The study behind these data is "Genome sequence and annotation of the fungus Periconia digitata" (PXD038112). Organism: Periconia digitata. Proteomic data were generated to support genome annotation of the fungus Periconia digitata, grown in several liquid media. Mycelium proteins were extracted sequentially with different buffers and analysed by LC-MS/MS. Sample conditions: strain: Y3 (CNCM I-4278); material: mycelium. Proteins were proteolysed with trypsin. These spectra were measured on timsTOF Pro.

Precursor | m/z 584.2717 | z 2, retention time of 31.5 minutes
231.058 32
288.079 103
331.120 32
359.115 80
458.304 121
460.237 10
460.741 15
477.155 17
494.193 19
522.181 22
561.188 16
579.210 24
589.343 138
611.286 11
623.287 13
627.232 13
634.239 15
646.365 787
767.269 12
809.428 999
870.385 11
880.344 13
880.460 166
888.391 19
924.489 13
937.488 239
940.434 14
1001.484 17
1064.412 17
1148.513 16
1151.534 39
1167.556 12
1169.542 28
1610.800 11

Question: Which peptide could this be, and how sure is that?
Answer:
1) DDGAYGMGLLR [secure]

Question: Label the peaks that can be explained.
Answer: 458.304 (y4), 589.343 (y5), 646.365 (y6), 809.428 (y7), 880.460 (y8), 937.488 (y9), 231.058 (b2), 288.079 (b3), 359.115 (b4), 522.181 (b5), 579.210 (b6), 767.269 (b8), 880.344 (b9), 460.741 (y9-NH3++), 561.188 (b6-H2O), 331.120 (a4)